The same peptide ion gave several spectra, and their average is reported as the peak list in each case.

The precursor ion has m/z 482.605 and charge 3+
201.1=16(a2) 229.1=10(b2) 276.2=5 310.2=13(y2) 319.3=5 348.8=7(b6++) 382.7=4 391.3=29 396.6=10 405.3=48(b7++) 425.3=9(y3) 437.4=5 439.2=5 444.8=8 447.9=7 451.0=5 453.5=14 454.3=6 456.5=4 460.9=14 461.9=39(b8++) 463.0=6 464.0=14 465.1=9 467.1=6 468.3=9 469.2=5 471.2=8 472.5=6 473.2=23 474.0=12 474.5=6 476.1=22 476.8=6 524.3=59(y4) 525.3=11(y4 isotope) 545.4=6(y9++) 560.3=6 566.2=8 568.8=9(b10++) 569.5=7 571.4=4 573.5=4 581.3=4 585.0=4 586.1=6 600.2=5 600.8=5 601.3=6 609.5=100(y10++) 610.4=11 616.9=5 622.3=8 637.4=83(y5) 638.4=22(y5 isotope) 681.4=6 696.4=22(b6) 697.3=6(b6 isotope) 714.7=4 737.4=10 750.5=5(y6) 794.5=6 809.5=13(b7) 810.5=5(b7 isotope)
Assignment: DIKPQNLLVDYK
Match confidence: secure, 99%
PTMs: none
Calculated monoisotopic mass: 1444.7926 Da
Intensity explained: 57%
Taxon: Schizosaccharomyces pombe
Residues whose order the peaks leave open: D1-I2, P4-N6, Y11-K12

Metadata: Sample origin: Schizosaccharomyces pombe. The peptide ions were fragmented by CID. Expect fragment mass errors of up to 0.5 m/z.